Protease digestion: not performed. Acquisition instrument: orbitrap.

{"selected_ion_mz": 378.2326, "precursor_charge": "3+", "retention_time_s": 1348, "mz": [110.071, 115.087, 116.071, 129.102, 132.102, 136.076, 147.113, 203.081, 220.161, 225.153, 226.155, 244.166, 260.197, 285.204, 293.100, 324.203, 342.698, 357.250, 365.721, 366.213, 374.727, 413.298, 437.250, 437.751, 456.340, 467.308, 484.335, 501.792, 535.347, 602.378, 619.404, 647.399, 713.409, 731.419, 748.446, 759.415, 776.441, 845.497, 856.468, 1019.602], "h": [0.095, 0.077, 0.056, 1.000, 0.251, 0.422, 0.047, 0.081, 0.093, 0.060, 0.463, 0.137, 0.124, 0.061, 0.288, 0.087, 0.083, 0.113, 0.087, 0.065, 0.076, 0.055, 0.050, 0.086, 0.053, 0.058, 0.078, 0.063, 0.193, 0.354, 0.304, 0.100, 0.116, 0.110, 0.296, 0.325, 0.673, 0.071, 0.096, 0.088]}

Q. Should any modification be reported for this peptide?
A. No reportable modification.

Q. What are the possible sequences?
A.
#1 KRKAYEPKL | confident, 99%

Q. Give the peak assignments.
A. 132.102: y1, 260.197: y2, 357.250: y3, 285.204: b2, 413.298: b3, 484.335: b4, 647.399: b5, 324.203: b5++, 776.441: b6, 437.250: b7++, 467.308: b4-NH3, 759.415: b6-NH3, 856.468: b7-NH3, 456.340: a4, 619.404: a5, 748.446: a6, 136.076: Imm-Y

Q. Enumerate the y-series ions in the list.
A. y1, y2 and y3.

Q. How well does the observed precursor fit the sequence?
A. The error is -0.4 ppm, given a calculated m/z of 378.2328.

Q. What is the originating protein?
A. Nipped-B-like protein (NIPBL, Q6KC79), residues 1180 to 1188.

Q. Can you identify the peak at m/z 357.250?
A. m/z 357.250 corresponds to y3, i.e. the last 3 residues (PKL), charge 1+.